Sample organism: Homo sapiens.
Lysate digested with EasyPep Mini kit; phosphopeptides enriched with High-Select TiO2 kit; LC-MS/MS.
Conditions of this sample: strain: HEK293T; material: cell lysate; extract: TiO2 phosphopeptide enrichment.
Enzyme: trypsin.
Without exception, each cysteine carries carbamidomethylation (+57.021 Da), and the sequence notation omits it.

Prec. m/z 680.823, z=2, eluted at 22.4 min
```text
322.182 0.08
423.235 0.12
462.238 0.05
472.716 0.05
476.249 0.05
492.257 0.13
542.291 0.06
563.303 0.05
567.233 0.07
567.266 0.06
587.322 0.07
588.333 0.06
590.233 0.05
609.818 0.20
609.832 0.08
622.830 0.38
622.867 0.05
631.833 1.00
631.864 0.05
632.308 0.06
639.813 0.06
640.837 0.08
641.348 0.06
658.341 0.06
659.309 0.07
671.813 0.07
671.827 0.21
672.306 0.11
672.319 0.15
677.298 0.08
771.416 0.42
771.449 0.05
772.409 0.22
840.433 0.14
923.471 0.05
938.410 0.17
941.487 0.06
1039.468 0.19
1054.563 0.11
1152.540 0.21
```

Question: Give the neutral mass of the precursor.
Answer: 1359.631 Da, i.e. (m/z − 1.00728) × 2.

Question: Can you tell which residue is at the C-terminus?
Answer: Arginine, symbol R.

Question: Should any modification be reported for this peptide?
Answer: Yes, the peptide is modified: phosphorylation on S5.

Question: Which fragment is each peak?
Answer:
587.322	y(6)
771.416	y(8)
938.410	y(9)
1152.540	y(11)
423.235	b(4)
590.233	b(5)
472.716	b(9)++
840.433	y(9)-H3PO4
941.487	y(10)-H3PO4
1054.563	y(11)-H3PO4
563.303	y(12)-H3PO4++
492.257	b(5)-H3PO4
631.833	precursor-H3PO4++
671.813	precursor-H2O++
672.306	precursor-NH3++

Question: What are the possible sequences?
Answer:
#1 HALTS[Phospho]PSLGGQGR (confidence 99%)

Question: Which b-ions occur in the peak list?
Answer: b4, b5 and b9.

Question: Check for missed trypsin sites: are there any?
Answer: Missed sites: 0.

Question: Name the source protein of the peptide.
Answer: Protein Smaug homolog 2 (SAMD4B, Q5PRF9), residues 603 to 615.

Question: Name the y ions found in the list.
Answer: y6, y8, y9 and y11.